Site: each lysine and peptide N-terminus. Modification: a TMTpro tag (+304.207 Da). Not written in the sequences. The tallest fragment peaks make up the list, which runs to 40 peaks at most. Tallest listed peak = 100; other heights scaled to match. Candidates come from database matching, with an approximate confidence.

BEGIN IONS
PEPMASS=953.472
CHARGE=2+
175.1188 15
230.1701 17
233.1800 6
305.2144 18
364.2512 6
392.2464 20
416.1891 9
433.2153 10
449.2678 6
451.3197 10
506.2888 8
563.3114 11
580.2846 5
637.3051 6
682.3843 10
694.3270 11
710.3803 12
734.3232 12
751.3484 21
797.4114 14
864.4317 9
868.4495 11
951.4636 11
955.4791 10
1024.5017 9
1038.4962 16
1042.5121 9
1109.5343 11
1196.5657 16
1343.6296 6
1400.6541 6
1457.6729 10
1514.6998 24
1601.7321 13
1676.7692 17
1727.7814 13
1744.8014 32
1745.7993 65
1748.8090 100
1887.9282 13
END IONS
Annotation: 1514.6998 y18; 751.3484 y9; 392.2464 b1; 305.2144 whole tag; 1196.5657 y14; 1038.4962 y12; 175.1188 y1; 797.4114 b6; 710.3803 b5; 734.3232 y9-17; 951.4636 y11; 1109.5343 y13; 694.3270 y8; 563.3114 b4; 868.4495 b7; 433.2153 y5; 682.3843 a5; 1457.6729 y17; 955.4791 b8; 1024.5017 b9-18; 864.4317 y10; 1042.5121 b9; 416.1891 y5-17; 506.2888 b3; 637.3051 y7; 1343.6296 y15; 1400.6541 y16; 449.2678 b2; 364.2512 a1; 580.2846 y6
Potential peptides: {"SGGGFSASSLGGGFGGGSR": 0.99}
Source protein: Keratin, type I cytoskeletal 9 (KRT9, P35527)
Protein's organism: Homo sapiens
Cleavage: one end was not made by the enzyme

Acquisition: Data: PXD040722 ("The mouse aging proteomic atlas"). Derived from Mus musculus. Conditions of this sample: strain: C57BL/6J; genotype: wild type; mixed in run: ages 6, 15, 24 and 30 months. The protease used was trypsin. Tandem mass spectra were obtained on Orbitrap Fusion Lumos.